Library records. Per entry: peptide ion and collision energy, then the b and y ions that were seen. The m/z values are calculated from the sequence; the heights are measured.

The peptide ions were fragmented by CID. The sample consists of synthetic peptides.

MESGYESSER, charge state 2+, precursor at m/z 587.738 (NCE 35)
175.119	1	y1
261.090	33	b2
304.138	2	y5(2+)
304.162	2	y2
348.122	7	b3
385.669	1	y6(2+)
391.194	7	y3
405.144	2	b4
414.180	1	y7(2+)
457.696	4	y8(2+)
478.226	20	y4
522.217	3	y9(2+)
568.207	8	b5
607.268	27	y5
697.250	6	b6
770.332	10	y6
784.282	2	b7
827.353	19	y7
871.314	1	b8
914.385	100	y8
1000.356	1	b9
1043.428	9	y9

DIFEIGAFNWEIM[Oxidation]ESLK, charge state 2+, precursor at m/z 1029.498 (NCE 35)
347.229	4	y3
376.187	4	b3
476.271	10	y4
505.229	28	b4
526.260	1	y8(2+)
583.282	1	y9(2+)
618.313	22	b5
623.307	25	y5
656.816	1	y10(2+)
675.335	10	b6
692.334	1	y11(2+)
720.845	2	y12(2+)
736.391	20	y6
746.372	30	b7
777.387	12	y13(2+)
841.908	15	y14(2+)
865.434	40	y7
893.440	39	b8
915.443	35	y15(2+)
1007.483	15	b9
1051.513	37	y8
1165.556	71	y9
1193.563	19	b10
1312.624	65	y10
1322.605	11	b11
1383.661	29	y11
1435.689	14	b12
1440.683	100	y12
1553.767	19	y13
1582.725	7	b13
1682.809	3	y14
1711.767	6	b14
1798.799	2	b15
1829.878	1	y15
1911.883	3	b16

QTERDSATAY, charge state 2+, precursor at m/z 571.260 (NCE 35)
182.081	38	y1
230.114	3	b2
253.118	52	y2
315.646	1	b5(2+)
354.166	18	y3
359.156	1	b3
359.162	1	b6(2+)
394.680	4	b7(2+)
425.203	7	y4
445.204	39	b8(2+)
456.707	1	y8(2+)
480.723	100	b9(2+)
512.235	6	y5
515.257	3	b4
627.262	1	y6
630.284	7	b5
717.316	6	b6
783.363	4	y7
788.353	33	b7
889.401	53	b8
912.406	8	y8
960.438	37	b9
1013.453	1	y9

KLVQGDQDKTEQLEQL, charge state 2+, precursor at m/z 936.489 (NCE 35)
341.255	8	b3
389.203	3	y3
469.313	5	b4
502.287	3	y4
506.775	1	b9(2+)
526.335	3	b5
552.283	1	y9(2+)
557.299	2	b10(2+)
616.312	1	y10(2+)
621.820	3	b11(2+)
630.346	8	y5
641.362	34	b6
685.849	9	b12(2+)
702.336	1	y12(2+)
742.391	25	b13(2+)
759.388	3	y6
766.365	2	y13(2+)
769.420	8	b7
806.912	68	b14(2+)
815.900	15	y14(2+)
860.436	4	y7
870.942	100	b15(2+)
872.442	23	y15(2+)
884.447	43	b8
988.531	25	y8
1012.542	21	b9
1103.558	7	y9
1113.590	6	b10
1231.616	17	y10
1242.632	26	b11
1346.643	3	y11
1370.691	22	b12
1403.665	14	y12
1483.775	22	b13
1531.724	5	y13
1612.818	17	b14
1630.792	4	y14
1743.876	1	y15